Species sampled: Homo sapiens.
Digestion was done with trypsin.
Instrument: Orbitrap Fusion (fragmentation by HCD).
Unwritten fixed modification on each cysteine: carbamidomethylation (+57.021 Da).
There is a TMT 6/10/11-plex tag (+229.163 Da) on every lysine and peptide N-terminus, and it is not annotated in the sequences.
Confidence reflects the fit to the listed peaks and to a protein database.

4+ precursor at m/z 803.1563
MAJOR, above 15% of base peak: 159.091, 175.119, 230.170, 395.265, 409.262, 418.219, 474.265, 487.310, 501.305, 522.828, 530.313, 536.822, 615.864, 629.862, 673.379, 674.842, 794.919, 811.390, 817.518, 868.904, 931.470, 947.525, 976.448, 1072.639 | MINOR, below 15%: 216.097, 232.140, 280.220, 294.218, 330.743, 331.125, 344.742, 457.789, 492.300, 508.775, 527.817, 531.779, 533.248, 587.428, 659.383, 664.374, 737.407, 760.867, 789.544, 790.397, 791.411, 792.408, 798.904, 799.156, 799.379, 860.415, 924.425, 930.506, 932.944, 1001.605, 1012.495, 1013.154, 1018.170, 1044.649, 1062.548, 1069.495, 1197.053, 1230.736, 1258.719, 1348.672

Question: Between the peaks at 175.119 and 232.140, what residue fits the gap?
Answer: The residue matching the gap of 57.021 is glycine (G), residue mass 57.021.

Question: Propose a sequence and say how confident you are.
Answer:
  KTEPSAWSQDTGDANTN(+0.98)GKDWGR, high

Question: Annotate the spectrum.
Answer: 418.22 -> y3, 474.27 -> y6 2+, 409.26 -> b3 2+, 536.82 -> b6 2+, 159.09 -> immonium W, 674.84 -> y10 2+, 501.31 -> b5 2+, 811.39 -> y13 2+, 230.17 -> intact tag, 794.92 -> b10 2+, 947.53 -> y6, 931.47 -> b13 2+, 817.52 -> b3, 1072.64 -> b6, 629.86 -> b7 2+, 976.45 -> y16 2+, 175.12 -> y1, 530.31 -> internal N(+0.98)GK, 673.38 -> b8 2+, 868.90 -> y14 2+, 1044.65 -> a6, 760.87 -> y12 2+, 799.16 -> precursor-NH3 4+ iso1, 531.78 -> y7 2+, 457.79 -> b4 2+, 1001.61 -> b5, 587.43 -> b1, 798.90 -> precursor-NH3 4+, 1258.72 -> b7, 1197.05 -> y20 2+, 216.10 -> internal SQ, 1069.50 -> y17 2+, 232.14 -> y2, 1062.55 -> y7, 924.43 -> y15-NH3 2+, 344.74 -> b2 2+, 492.30 -> b5-H2O 2+, 664.37 -> b8-H2O 2+, 737.41 -> b9 2+, 294.22 -> b1 2+, 527.82 -> b6-H2O 2+, 331.13 -> internal SQD, 1012.50 -> b22 3+, 1348.67 -> y10, 533.25 -> y4, 930.51 -> y6-NH3